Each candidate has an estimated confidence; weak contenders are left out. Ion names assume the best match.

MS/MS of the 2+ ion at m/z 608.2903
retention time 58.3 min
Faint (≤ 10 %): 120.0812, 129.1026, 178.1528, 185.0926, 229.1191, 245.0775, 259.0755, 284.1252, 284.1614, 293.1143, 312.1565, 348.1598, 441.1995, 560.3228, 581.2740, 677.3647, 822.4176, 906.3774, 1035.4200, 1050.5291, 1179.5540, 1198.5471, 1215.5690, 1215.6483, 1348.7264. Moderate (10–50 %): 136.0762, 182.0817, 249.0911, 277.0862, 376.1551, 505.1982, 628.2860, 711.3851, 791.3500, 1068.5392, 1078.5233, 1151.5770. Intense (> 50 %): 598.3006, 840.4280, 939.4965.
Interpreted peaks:
* 840.4280 = y6
* 598.3006 = y4
* 939.4965 = y7
* 711.3851 = y5
* 376.1551 = b3
* 277.0862 = b2
* 249.0911 = a2
* 1068.5392 = y8
* 505.1982 = b4
* 136.0762 = imm Y
* 182.0817 = y1
* 259.0755 = b2-H2O
* 312.1565 = b3-CH4SO
* 1215.5690 = parent
* 1050.5291 = y8-H2O
* 581.2740 = y4-NH3
* 822.4176 = y6-H2O
* 441.1995 = b4-CH4SO
* 348.1598 = a3
* 229.1191 = EV internal
Sequence: M(+15.99)EVELPYRY
Certainty: almost certain
Elemental formula: C55H82N12O17S; Precursor mass error: +1.6 ppm; Share of listed intensity explained: 73%; Bond coverage: 6 of 8; Protein: Sphingosine-1-phosphate phosphatase 1 (SGPP1, Q9BX95); Protein positions: 409-417; Order not fixed by the main ion series: P6-R8

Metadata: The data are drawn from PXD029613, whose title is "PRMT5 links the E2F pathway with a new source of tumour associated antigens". Species sampled: Homo sapiens. HLA class I complexes immunoprecipitated with W6/32 antibody, eluted with acetic acid, peptides separated on ProSwift RP-1S into two pooled fractions (even/odd), label-free, Orbitrap Fusion Lumos. The sample: strain: HCT116; material: colon cancer cells. No protease was added before measurement. The experiment used Orbitrap Fusion Lumos as its mass spectrometer.